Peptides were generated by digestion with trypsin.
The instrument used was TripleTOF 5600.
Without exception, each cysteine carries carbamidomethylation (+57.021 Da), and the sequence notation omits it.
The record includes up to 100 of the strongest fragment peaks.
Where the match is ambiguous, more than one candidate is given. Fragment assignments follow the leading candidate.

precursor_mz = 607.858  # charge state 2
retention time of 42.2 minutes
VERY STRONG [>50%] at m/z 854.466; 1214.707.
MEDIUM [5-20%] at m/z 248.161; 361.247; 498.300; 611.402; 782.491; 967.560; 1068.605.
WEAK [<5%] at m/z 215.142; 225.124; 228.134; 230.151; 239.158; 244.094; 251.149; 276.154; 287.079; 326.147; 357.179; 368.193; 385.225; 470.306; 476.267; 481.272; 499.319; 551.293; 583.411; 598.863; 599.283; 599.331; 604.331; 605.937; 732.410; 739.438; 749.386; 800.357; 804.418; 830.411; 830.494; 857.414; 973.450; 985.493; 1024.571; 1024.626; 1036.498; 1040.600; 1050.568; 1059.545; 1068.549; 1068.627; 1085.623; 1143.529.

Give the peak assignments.
248.16	y2 +TK
361.25	y3 +L
476.27	y4 +D
604.33	y5 +Q
830.49	y7 +II
385.23	b3 +VRE
498.30	b4 +I
739.44	b6 +IQ
854.47	b7 +D
967.56	b8 +L
1068.61	b9 +T
230.15	y2-H2O
368.19	b3-NH3
481.27	b4-NH3
470.31	a4
598.86	p-H2O++
1214.71	p
357.18	int. IQD

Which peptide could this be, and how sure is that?
VREIIQDLTK
Posterior probability: 0.99